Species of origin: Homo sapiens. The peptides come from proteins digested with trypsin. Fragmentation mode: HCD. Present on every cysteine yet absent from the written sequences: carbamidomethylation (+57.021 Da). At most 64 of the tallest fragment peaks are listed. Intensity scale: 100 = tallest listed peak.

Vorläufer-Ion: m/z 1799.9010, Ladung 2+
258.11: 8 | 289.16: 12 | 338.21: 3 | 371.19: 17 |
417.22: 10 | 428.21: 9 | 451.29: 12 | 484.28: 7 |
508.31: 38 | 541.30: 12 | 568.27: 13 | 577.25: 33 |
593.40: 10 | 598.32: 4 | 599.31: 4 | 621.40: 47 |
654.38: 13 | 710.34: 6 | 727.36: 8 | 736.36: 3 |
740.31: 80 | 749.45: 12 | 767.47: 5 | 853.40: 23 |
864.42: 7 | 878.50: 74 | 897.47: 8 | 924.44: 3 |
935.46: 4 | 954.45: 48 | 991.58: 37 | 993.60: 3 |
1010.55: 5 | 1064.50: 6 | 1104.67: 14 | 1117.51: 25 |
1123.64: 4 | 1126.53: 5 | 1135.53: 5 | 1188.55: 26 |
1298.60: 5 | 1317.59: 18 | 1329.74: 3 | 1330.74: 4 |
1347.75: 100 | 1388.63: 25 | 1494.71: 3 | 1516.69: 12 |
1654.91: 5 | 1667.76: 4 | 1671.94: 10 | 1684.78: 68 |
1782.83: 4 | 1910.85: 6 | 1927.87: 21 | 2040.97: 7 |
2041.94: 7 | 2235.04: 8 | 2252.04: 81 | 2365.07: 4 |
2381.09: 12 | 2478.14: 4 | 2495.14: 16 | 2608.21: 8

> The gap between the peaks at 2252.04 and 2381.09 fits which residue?
The residue matching the gap of 129.05 is glutamate (E), residue mass 129.04.

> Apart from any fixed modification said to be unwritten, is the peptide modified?
Yes, cyclisation to pyroglutamate on the N-terminus.

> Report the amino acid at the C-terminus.
That is arginine (R).

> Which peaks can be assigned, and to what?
{"y2 +NR": 289.16, "y3 +Q": 417.22, "y4 +C": 577.25, "y5 +Y": 740.31, "y6 +I": 853.40, "y7 +T": 954.45, "y8 +Y": 1117.51, "y9 +A": 1188.55, "y10 +E": 1317.59, "y11 +A": 1388.63, "y12 +Q": 1516.69, "y14 +PA": 1684.78, "y16 +QD": 1927.87, "y19 +PNI": 2252.04, "y19^2": 1126.53, "y20 +E": 2381.09, "y21 +N": 2495.14, "y22 +L": 2608.21, "b3 +(-17.03)-QIL": 338.21, "b4 +L": 451.29, "b5 +G": 508.31, "b6 +I": 621.40, "b7 +Q": 749.45, "b8 +E": 878.50, "b9 +L": 991.58, "b10 +L": 1104.67, "b12 +NE": 1347.75, "b15 +PNI": 1671.94, "y14-17": 1667.76, "b12-18": 1329.74, "b15-17": 1654.91, "a6": 593.40, "internal QE": 258.11, "internal IQE": 371.19, "internal GIQE": 428.21, "internal IQEL": 484.28, "internal PNIQD": 568.27, "b12-18 iso1": 1330.74}

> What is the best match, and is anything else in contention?
(-17.03)-QILLGIQELLNEPNIQDPAQAEAYTIYCQNR
Assignment confidence: 0.99

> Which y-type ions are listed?
y2, y3, y4, y5, y6, y7, y8, y9, y10, y11, y12, y14, y16, y19, y20, y21 and y22.